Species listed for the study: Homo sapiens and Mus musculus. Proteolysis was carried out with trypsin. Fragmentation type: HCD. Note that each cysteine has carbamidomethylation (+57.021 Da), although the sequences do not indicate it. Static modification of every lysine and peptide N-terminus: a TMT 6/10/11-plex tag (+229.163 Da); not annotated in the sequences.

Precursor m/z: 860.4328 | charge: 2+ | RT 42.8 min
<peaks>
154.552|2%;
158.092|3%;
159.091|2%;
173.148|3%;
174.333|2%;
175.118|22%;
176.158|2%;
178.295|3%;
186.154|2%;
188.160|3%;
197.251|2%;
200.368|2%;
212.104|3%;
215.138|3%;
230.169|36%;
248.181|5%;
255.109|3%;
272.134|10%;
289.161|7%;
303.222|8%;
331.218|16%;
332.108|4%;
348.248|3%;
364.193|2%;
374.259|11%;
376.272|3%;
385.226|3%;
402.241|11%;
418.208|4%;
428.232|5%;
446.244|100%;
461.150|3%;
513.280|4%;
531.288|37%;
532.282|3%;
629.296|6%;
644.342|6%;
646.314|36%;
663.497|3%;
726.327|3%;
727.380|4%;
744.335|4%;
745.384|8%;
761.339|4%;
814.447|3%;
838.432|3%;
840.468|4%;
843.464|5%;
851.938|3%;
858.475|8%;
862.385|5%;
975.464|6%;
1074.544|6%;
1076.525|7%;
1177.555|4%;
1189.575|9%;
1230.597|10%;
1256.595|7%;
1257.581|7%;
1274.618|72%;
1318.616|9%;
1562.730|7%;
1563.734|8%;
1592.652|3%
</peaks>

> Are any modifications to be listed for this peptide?
No modification to report.

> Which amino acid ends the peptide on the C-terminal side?
It is arginine (R).

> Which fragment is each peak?
y1 +R at 175.118; y2 +N at 289.161; y3 +I at 402.241; y4 +E at 531.288; y5 +D at 646.314; y6 +D at 761.339; y7 +T at 862.385; y8 +L at 975.464; y9 +T at 1076.525; y10 +T at 1177.555; y11 +P at 1274.618; b1 +T at 331.218; b2 +D at 446.244; b4 +PT at 644.342; b5 +T at 745.384; b6 +L at 858.475; b8 +TD at 1074.544; b9 +D at 1189.575; b10 +E at 1318.616; y1-NH3 at 158.092; y2-NH3 at 272.134; y4-H2O at 513.280; y11-H2O at 1256.595; y11-NH3 at 1257.581; b2-H2O at 428.232; b5-H2O at 727.380; b6-H2O at 840.468; a1 at 303.222; int. TL at 215.138; int. TDD at 332.108; int. TDDE at 461.150; cleaved tag at 230.169

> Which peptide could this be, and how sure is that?
TDPTTLTDDEINR, 99%

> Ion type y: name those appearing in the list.
y1, y2, y3, y4, y5, y6, y7, y8, y9, y10 and y11.

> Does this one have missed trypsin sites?
Missed cleavages: none.